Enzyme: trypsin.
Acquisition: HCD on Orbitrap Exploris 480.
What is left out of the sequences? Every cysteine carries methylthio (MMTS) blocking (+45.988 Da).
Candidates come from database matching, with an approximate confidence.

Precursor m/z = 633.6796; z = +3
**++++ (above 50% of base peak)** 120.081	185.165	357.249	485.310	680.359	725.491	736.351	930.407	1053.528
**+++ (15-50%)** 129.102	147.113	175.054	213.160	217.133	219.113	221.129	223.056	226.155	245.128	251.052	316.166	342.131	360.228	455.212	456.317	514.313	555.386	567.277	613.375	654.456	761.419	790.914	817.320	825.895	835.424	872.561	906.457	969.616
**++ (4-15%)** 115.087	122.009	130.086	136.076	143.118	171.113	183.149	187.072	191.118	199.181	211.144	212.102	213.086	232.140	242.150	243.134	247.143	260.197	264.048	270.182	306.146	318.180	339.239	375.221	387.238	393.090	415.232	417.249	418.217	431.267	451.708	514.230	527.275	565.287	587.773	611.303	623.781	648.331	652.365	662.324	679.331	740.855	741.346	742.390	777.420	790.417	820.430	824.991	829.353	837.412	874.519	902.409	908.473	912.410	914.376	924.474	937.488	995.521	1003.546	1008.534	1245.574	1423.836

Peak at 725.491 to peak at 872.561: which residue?
A difference of 147.070 is observed; it matches phenylalanine (F), residue mass 147.068.

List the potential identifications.
- TCPKPDELPFAVVVPLK | 99%

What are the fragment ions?
- 357.249: y3
- 725.491: y7
- 680.359: internal PKPDEL
- 930.407: b8
- 485.310: y9++
- 120.081: immonium F
- 817.320: b7
- 969.616: y9
- 872.561: y8
- 217.133: internal PF-CO
- 654.456: y6
- 223.056: a2
- 555.386: y5
- 226.155: internal PK
- 245.128: internal PF
- 129.102: y1-H2O
- 147.113: y1
- 567.277: internal PKPDE
- 251.052: b2
- 456.317: y4
- 455.212: internal PDEL
- 316.166: internal PFA
- 613.375: internal PFAVVV
- 219.113: internal FA
- 342.131: internal PDE
- 318.180: internal FAV
- 183.149: internal LP-CO
- 415.232: internal PFAV
- 191.118: internal FA-CO
- 130.086: y1-NH3
- 417.249: internal FAVV
- 171.113: internal AV
- 270.182: internal AVV
- 211.144: internal LP
- 143.118: internal AV-CO
- 514.230: b9++
- 824.991: y15++
- 339.239: y3-H2O
- 1423.836: y13
- 260.197: y2
- 243.134: internal EL
- 902.409: a8
- 213.086: internal PD
- 1245.574: b11
- 587.773: b10++
Likely also present: IVFAVGNFWGR/2 at m/z 633.35, with b2 213.160, y2 232.140, b3 360.228, y3 418.217, b4 431.267, y4 565.287, y5 679.331, y6 736.351, y7 835.424, y8 906.457, y9 1053.528